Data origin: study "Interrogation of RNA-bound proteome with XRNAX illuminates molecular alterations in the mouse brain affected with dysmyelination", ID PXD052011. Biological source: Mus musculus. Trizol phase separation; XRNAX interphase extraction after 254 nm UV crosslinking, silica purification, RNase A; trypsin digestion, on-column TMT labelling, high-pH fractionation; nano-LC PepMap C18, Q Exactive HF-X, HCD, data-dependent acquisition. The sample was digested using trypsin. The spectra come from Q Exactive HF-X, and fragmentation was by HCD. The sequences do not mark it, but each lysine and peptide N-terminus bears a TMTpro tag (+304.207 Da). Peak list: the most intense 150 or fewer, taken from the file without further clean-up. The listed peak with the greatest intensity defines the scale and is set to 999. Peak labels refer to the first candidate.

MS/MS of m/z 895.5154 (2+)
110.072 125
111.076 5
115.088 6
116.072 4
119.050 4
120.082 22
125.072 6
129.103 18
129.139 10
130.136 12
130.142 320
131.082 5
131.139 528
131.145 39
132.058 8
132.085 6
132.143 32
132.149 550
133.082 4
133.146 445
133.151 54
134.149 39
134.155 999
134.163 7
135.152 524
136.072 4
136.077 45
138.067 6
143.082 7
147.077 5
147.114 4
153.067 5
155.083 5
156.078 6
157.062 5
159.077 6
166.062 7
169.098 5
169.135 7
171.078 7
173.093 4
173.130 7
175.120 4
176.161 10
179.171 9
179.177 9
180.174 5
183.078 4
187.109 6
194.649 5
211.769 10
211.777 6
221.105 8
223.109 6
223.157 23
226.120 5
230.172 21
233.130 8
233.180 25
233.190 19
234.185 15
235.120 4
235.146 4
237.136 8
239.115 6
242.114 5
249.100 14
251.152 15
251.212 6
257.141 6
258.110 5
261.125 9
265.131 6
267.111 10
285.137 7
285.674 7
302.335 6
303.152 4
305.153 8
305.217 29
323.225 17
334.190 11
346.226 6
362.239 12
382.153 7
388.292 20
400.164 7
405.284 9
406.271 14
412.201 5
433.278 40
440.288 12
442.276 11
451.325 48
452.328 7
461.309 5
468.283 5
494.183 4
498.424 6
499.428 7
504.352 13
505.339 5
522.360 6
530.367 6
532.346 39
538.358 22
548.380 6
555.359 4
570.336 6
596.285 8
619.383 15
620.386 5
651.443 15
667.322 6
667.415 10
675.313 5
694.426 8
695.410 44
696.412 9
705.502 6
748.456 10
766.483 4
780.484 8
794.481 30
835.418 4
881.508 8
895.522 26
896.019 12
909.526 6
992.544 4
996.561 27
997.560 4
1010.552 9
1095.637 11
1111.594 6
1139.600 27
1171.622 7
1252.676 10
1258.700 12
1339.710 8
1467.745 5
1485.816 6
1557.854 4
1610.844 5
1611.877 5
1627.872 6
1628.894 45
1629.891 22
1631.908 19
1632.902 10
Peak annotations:
reporter ion: 134.16
reporter ion: 132.15
reporter ion: 131.14
reporter ion: 135.15
reporter ion: 133.15
reporter ion: 130.14
reporter ion: 133.15
y(1): 451.33
immonium Y: 136.08
b(4): 695.41
b(2): 433.28
reporter ion: 134.15
b(3): 532.35
reporter ion: 131.15
reporter ion: 132.14
b(5): 794.48
intact tag: 305.22
b(8): 1139.60
y(6): 996.56
prec++: 895.52
y(2): 538.36
y(3): 651.44
a(3): 504.35
prec++ isotope: 896.02
reporter ion: 130.14
y(8): 1258.70
b(1): 362.24
y(7): 1095.64
reporter ion: 129.14
b(9): 1252.68
a(4): 667.42
b(4) isotope: 696.41
b(7): 1010.55
a(2): 405.28
y(4): 780.48
b(10): 1339.71
b(6): 881.51
y(1) isotope: 452.33
y(5): 909.53
a(5): 766.48
y(6) isotope: 997.56
b(7)-H2O: 992.54
Possible identities:
1. GAVYVSEELSK (prob. 0.90)
Mods: only the fixed ones; Theoretical neutral mass: 1789.0119 Da; Share of listed intensity explained: 80%; Backbone bonds with an ion: 10 of 10; Species: Mus musculus; Observed mass: 1789.016 Da; Residues whose order the peaks leave open: none